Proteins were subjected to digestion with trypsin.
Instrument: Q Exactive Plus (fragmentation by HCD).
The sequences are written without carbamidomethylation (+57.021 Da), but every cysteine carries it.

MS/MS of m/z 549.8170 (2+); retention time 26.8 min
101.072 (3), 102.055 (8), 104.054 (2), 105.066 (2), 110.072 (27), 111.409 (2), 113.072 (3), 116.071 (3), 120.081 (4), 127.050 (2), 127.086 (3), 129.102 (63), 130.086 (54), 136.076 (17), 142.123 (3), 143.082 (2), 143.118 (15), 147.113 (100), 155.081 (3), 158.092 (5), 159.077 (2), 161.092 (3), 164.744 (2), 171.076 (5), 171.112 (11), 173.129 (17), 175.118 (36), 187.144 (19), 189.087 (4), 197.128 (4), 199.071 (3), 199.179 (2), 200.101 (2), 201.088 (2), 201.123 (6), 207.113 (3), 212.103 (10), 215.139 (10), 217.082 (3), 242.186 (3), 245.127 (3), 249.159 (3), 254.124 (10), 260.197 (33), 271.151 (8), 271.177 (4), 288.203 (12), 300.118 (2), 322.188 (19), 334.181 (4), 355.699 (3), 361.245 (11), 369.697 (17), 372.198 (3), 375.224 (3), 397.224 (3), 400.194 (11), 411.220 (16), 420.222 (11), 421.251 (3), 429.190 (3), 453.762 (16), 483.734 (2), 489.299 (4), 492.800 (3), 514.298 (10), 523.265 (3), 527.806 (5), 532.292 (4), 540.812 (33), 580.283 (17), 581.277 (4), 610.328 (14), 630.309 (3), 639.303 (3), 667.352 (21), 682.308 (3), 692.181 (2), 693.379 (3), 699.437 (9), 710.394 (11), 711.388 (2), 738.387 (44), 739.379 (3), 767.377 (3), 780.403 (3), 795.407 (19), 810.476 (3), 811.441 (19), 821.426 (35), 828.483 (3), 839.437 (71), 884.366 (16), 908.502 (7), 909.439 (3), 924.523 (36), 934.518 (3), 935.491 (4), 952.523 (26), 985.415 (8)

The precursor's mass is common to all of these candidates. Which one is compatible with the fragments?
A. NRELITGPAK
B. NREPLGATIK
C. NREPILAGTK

Answer B: NREPLGATIK. Matched b and y ions per candidate: 7 for A, 17 for B and 9 for C.

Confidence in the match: 99%
Annotation:
mz,ion
147.113,y1
260.197,y2
361.245,y3
489.299,y5
699.437,y7
828.483,y8
492.800,y9^2
271.151,b2
400.194,b3
610.328,b5
667.352,b6
334.181,b6^2
738.387,b7
369.697,b7^2
839.437,b8
420.222,b8^2
952.523,b9
129.102,y1-18
130.086,y1-17
242.186,y2-18
810.476,y8-18
254.124,b2-17
821.426,b8-18
411.220,b8-18^2
934.518,b9-18
935.491,b9-17
372.198,a3
710.394,a7
811.441,a8
924.523,a9
540.812,parent-18^2
143.118,int LG-28
171.112,int LG
187.144,int TI-28
197.128,int TI-18
215.139,int TI
102.055,immonium E